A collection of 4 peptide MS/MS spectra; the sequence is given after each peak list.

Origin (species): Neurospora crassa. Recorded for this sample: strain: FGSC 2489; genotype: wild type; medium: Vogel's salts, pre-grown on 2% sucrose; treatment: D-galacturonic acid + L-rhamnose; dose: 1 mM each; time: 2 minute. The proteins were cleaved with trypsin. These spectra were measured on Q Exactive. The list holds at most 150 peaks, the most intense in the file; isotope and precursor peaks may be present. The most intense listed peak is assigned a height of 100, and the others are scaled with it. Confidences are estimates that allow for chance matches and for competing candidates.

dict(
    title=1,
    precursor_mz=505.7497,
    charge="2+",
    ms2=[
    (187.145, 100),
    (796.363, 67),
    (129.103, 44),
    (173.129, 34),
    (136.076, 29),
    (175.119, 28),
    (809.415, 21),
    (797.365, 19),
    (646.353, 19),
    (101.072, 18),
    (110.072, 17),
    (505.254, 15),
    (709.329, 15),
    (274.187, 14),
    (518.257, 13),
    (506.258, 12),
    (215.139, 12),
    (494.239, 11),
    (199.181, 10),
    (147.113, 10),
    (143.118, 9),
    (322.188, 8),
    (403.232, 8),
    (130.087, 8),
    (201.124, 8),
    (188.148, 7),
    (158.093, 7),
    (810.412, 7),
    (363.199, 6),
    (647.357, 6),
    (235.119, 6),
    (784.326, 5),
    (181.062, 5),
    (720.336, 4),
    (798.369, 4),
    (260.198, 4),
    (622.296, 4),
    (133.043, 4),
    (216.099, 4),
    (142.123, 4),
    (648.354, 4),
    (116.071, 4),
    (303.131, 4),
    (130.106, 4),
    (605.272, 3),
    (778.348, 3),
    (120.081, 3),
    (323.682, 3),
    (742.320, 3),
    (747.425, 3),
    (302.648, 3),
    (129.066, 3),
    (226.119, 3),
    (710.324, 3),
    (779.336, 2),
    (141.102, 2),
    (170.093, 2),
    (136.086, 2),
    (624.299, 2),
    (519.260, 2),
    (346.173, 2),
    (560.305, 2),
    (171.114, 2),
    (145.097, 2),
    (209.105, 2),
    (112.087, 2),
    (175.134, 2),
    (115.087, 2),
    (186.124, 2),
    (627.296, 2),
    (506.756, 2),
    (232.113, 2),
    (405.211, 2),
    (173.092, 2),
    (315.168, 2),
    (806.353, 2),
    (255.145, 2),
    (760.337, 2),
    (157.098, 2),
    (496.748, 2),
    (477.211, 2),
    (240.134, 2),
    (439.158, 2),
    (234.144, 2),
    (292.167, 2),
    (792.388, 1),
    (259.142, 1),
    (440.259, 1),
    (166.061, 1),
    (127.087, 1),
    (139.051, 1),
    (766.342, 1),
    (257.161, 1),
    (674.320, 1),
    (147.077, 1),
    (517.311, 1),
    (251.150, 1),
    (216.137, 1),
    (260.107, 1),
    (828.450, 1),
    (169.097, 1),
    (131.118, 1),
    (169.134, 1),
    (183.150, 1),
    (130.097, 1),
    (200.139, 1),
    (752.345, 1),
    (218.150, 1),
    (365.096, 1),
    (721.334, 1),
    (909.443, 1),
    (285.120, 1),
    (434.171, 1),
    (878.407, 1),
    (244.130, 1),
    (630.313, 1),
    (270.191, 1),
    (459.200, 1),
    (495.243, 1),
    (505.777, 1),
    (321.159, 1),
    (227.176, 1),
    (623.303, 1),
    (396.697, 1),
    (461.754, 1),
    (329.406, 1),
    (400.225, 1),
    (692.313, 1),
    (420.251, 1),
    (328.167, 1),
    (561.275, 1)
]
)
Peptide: TLSSQMSTR, very strong
Precursor error: -1.4 ppm
Bond coverage: 7 of 8
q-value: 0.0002
Peaks accounted for:
- Q immonium, 101.072
- R-NH3 immonium, 112.087
- y(1)-NH3+, 158.093
- y(1)+, 175.119
- a(2)+, 187.145
- a(2)+ iso1, 188.148
- b(2)+, 215.139
- y(2)-NH3+, 259.142
- SSQ-H2O internal, 285.120
- y(5)-H2O++, 302.648
- SSQ internal, 303.131
- y(3)-NH3+, 346.173
- y(3)+, 363.199
- SSQM internal, 434.171
- y(4)-NH3+, 477.211
- y(4)+, 494.239
- y(4)+ iso1, 495.243
- p-H2O++, 496.748
- y(5)-NH3+, 605.272
- y(5)+, 622.296
- y(5)+ iso1, 623.303
- y(6)+, 709.329
- y(7)-H2O+, 778.348
- y(7)-NH3+, 779.336
- y(7)+, 796.363
- y(7)+ iso1, 797.365
- y(7)+ iso2, 798.369
- y(8)+, 909.443

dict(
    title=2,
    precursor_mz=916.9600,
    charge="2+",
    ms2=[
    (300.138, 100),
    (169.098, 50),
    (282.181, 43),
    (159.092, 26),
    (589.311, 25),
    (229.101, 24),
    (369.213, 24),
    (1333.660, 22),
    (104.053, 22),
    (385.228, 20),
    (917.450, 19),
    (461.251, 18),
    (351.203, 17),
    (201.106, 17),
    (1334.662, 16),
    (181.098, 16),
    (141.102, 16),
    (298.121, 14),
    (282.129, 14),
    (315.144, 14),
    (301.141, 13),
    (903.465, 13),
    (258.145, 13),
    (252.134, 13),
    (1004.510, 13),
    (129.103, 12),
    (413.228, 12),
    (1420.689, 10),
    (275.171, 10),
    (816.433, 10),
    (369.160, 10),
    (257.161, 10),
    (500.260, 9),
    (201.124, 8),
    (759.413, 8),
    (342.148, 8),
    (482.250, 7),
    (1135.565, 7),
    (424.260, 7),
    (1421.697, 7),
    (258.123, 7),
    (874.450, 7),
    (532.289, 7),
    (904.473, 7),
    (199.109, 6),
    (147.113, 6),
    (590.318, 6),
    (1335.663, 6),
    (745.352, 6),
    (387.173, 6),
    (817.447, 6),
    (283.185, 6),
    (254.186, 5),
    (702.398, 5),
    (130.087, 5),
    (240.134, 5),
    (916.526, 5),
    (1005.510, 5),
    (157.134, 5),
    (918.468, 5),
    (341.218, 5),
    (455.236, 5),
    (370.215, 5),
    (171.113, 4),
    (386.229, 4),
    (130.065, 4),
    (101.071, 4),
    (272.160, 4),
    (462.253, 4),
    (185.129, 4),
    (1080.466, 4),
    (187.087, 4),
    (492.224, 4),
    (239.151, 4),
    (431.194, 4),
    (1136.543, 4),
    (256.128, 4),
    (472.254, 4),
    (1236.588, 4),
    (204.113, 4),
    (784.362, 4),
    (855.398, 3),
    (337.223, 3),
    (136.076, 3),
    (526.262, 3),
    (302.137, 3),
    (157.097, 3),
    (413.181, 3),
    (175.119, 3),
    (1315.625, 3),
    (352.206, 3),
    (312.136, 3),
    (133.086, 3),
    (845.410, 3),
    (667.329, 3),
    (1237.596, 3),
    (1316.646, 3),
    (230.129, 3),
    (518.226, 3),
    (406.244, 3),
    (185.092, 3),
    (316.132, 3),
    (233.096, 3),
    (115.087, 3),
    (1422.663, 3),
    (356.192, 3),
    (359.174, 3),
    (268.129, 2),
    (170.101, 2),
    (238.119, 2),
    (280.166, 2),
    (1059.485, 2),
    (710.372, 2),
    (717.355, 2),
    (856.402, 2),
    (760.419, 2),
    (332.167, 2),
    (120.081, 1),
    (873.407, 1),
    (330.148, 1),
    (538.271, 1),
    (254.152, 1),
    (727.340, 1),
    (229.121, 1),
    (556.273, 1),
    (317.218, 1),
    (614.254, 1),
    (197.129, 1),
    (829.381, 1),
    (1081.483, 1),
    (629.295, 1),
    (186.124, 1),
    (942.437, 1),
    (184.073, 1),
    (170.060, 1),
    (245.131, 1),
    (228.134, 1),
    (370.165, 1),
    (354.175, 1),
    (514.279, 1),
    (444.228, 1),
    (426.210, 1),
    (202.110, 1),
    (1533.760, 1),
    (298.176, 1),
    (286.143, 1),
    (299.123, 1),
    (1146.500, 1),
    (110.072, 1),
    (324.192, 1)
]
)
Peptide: MPALSPTMTSGGIGAWQK, very strong
Precursor error: +5.1 ppm
Bond coverage: 16 of 17
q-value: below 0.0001
Peaks accounted for:
- Q immonium, 101.071
- M immonium, 104.053
- y(1)-H2O+, 129.103
- y(1)-NH3+, 130.087
- PA-CO internal, 141.102
- y(1)+, 147.113
- SP-CO internal, 157.097
- AL-CO internal, 157.134
- W immonium, 159.092
- PA internal, 169.098
- PA internal iso1, 170.101
- GI internal, 171.113
- PT-H2O internal, 181.098
- SP internal, 185.092
- AL internal, 185.129
- PT internal, 199.109
- a(2)+, 201.106
- LS internal, 201.124
- a(2)+ iso1, 202.110
- GGI internal, 228.134
- b(2)+, 229.101
- AW-CO internal, 230.129
- TM internal, 233.096
- ALS-H2O internal, 254.152
- y(2)-H2O+, 257.161
- AW internal, 258.123
- y(2)-NH3+, 258.145
- ALS internal, 272.160
- y(2)+, 275.171
- LSP-H2O internal, 280.166
- b(3)-H2O+, 282.129
- PAL internal, 282.181
- PAL internal iso1, 283.185
- LSP internal, 298.176
- b(3)+, 300.138
- b(3)+ iso1, 301.141
- PTM-H2O internal, 312.136
- WQ internal, 315.144
- PTM internal, 330.148
- PALS internal, 369.213
- PALS internal iso1, 370.215
- a(4)+, 385.228
- a(4)+ iso1, 386.229
- b(4)+, 413.228
- PTMT internal, 431.194
- y(3)-NH3+, 444.228
- y(3)+, 461.251
- y(3)+ iso1, 462.253
- b(5)-H2O+, 482.250
- b(5)+, 500.260
- y(4)-H2O+, 514.279
- PTMTS internal, 518.226
- y(4)+, 532.289
- y(5)+, 589.311
- y(5)+ iso1, 590.318
- y(13)++, 667.329
- y(6)+, 702.398
- y(7)+, 759.413
- y(7)+ iso1, 760.419
- y(8)+, 816.433
- b(8)+, 829.381
- y(9)+, 903.465
- y(9)+ iso1, 904.473
- y(10)+, 1004.510
- y(10)+ iso1, 1005.510
- y(11)+, 1135.565
- y(12)+, 1236.588
- y(12)+ iso1, 1237.596
- y(13)-H2O+, 1315.625
- y(13)-NH3+, 1316.646
- y(13)+, 1333.660
- y(13)+ iso1, 1334.662
- y(13)+ iso2, 1335.663
- y(14)+, 1420.689
- y(14)+ iso1, 1421.697
- y(15)+, 1533.760

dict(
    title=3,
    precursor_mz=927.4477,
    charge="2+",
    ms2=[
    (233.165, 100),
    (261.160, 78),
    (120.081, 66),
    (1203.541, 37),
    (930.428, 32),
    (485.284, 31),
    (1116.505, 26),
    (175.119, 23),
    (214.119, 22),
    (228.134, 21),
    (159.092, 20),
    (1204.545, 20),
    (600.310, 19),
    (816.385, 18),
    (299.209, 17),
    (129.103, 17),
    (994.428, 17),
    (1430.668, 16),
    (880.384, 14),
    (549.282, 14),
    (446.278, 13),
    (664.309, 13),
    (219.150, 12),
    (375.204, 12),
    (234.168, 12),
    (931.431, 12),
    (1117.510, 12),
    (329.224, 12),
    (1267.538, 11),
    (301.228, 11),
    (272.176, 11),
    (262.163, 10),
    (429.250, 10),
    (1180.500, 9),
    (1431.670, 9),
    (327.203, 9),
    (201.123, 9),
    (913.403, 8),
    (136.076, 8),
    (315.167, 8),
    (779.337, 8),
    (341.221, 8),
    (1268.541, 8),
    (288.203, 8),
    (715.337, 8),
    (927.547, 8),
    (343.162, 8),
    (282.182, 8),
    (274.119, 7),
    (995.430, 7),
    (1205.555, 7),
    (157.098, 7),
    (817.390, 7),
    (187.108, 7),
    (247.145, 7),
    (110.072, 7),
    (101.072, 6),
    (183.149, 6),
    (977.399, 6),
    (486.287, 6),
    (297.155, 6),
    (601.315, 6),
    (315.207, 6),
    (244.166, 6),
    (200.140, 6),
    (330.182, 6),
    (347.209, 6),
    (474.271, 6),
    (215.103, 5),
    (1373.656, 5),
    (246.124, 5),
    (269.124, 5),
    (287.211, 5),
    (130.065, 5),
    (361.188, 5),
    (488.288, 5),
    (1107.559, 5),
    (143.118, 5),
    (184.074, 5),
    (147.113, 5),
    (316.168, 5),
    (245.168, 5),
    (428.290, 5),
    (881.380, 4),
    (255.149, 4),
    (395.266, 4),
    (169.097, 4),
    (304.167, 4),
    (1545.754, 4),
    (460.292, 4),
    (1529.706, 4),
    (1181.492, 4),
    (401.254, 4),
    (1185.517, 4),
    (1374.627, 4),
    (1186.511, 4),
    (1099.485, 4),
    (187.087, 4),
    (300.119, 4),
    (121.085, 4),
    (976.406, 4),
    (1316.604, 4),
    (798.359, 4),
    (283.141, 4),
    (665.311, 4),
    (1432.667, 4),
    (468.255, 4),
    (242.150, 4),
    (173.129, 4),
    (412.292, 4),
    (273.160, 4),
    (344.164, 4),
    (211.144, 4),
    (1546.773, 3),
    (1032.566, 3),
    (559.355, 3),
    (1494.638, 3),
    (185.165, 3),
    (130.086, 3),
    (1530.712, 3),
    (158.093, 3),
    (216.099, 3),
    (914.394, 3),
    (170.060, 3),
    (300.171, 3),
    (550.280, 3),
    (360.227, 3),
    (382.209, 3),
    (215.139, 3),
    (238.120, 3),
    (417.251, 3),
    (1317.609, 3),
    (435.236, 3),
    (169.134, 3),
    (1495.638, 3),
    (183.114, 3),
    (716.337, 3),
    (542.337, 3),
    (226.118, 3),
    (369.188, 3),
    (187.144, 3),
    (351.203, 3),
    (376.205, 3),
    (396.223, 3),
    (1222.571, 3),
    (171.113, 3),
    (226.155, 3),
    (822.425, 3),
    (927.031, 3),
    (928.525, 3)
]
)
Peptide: LFVGGLSWNTDDNM[Oxidation]LR, very strong
Precursor error: +1.7 ppm
Bond coverage: 14 of 15
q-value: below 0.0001
Peaks accounted for:
- F immonium, 120.081
- F immonium iso1, 121.085
- y(1)-NH3+, 158.093
- W immonium, 159.092
- y(1)+, 175.119
- VGG internal, 214.119
- GGL internal, 228.134
- a(2)+, 233.165
- a(2)+ iso1, 234.168
- b(2)+, 261.160
- b(2)+ iso1, 262.163
- y(2)+, 288.203
- FVG internal, 304.167
- GGLS internal, 315.167
- VGGL internal, 327.203
- b(3)+, 360.227
- FVGG internal, 361.188
- b(4)+, 417.251
- y(3)+, 435.236
- a(5)+, 446.278
- b(5)+, 474.271
- y(4)-CH4SO+, 485.284
- y(4)-CH4SO+ iso1, 486.287
- y(4)+, 549.282
- y(4)+ iso1, 550.280
- y(5)-CH4SO+, 600.310
- y(5)-CH4SO+ iso1, 601.315
- y(5)+, 664.309
- y(5)+ iso1, 665.311
- y(6)-CH4SO+, 715.337
- y(6)-CH4SO+ iso1, 716.337
- y(6)+, 779.337
- y(7)-CH4SO+, 816.385
- y(7)-CH4SO+ iso1, 817.390
- y(7)+, 880.384
- y(7)+ iso1, 881.380
- y(8)-CH4SO+, 930.428
- y(8)-CH4SO+ iso1, 931.431
- y(8)-NH3+, 977.399
- y(8)+, 994.428
- y(8)+ iso1, 995.430
- y(9)-CH4SO+, 1116.505
- y(9)-CH4SO+ iso1, 1117.510
- y(9)+, 1180.500
- y(10)-CH4SO+, 1203.541
- y(10)-CH4SO+ iso1, 1204.545
- y(10)-CH4SO+ iso2, 1205.555
- y(10)+, 1267.538
- y(10)+ iso1, 1268.541
- y(13)-CH4SO+, 1430.668
- y(13)-CH4SO+ iso1, 1431.670
- y(13)-CH4SO+ iso2, 1432.667

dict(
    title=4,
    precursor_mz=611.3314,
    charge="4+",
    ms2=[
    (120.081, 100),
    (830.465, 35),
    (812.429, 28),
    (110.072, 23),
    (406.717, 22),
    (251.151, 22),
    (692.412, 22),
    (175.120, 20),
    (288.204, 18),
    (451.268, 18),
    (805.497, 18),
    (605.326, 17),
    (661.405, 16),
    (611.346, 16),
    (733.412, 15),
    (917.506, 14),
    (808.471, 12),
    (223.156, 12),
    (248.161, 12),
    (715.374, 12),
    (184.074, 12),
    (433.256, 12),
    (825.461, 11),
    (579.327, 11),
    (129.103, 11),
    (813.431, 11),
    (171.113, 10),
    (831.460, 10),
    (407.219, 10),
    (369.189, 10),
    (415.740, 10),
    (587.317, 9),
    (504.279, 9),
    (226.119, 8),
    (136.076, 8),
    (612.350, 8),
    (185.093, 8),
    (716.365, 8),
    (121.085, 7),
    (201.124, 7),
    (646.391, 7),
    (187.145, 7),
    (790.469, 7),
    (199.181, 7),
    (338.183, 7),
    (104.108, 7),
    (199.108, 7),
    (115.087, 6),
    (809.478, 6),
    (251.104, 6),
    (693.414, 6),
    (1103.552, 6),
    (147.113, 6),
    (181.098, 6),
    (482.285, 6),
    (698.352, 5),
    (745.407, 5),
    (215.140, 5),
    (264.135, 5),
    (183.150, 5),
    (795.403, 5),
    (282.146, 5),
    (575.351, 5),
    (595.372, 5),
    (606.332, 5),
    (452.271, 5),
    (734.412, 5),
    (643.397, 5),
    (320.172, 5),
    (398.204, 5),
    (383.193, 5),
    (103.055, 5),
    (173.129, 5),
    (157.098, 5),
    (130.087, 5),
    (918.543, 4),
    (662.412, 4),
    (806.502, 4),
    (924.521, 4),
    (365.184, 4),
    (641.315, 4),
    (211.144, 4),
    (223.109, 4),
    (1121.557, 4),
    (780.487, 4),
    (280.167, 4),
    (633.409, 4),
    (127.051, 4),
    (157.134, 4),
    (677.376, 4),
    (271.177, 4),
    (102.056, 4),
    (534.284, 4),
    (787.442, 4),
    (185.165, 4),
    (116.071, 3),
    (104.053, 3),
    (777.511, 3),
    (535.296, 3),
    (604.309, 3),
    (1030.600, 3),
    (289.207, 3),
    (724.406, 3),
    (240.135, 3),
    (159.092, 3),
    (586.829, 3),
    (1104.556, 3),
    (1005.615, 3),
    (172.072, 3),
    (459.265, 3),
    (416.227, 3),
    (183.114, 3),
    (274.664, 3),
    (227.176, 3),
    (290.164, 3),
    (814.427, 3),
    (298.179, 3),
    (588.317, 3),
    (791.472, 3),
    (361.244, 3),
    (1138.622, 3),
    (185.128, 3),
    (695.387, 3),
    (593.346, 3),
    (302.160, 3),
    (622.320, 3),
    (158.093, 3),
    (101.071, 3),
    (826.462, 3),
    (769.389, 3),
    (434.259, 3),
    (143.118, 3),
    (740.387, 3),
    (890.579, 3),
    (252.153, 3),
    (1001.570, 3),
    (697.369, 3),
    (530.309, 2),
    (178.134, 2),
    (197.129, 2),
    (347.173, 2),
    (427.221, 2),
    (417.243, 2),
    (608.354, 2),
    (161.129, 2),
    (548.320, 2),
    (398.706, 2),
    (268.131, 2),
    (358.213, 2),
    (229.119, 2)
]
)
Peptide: HLSLPLFPTTTIGSFPQTSEIR, very strong
Precursor error: +0.4 ppm
Bond coverage: 13 of 21
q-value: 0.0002
Peaks accounted for:
- Q immonium, 101.071
- E immonium, 102.056
- H immonium, 110.072
- F immonium, 120.081
- F immonium iso1, 121.085
- IG-CO internal, 143.118
- y(1)-NH3+, 158.093
- IG internal, 171.113
- LS-CO internal, 173.129
- y(1)+, 175.120
- PT-H2O internal, 181.098
- LS-H2O internal, 183.114
- LP-CO internal, 183.150
- TI-CO internal, 187.145
- TI-H2O internal, 197.129
- PT internal, 199.108
- LS internal, 201.124
- LP internal, 211.144
- TI internal, 215.140
- a(2)+, 223.156
- PQ internal, 226.119
- b(2)+, 251.151
- b(2)+ iso1, 252.153
- y(2)-NH3+, 271.177
- b(5)++, 274.664
- SLP-H2O internal, 280.167
- y(2)+, 288.204
- y(2)+ iso1, 289.207
- SLP internal, 298.179
- b(3)-H2O+, 320.172
- b(3)+, 338.183
- PLF internal, 358.213
- y(7)-H2O++, 406.717
- y(7)-H2O++ iso1, 407.219
- y(3)+, 417.243
- b(4)-H2O+, 433.256
- b(4)-H2O+ iso1, 434.259
- b(4)+, 451.268
- b(4)+ iso1, 452.271
- LFPT internal, 459.265
- y(4)+, 504.279
- b(5)-H2O+, 530.309
- b(5)+, 548.320
- y(5)-H2O+, 587.317
- y(5)-H2O+ iso1, 588.317
- y(5)+, 605.326
- y(5)+ iso1, 606.332
- a(6)+, 633.409
- b(6)-H2O+, 643.397
- b(6)+, 661.405
- b(6)+ iso1, 662.412
- y(6)-H2O+, 715.374
- y(6)-NH3+, 716.365
- b(14)-H2O++, 724.406
- b(14)++, 733.412
- b(7)-H2O+, 790.469
- b(7)-H2O+ iso1, 791.472
- b(7)+, 808.471
- b(7)+ iso1, 809.478
- y(7)-H2O+, 812.429
- y(7)-H2O+ iso1, 813.431
- y(7)-H2O+ iso2, 814.427
- y(10)-H2O+, 1103.552
- y(10)-H2O+ iso1, 1104.556
- y(10)+, 1121.557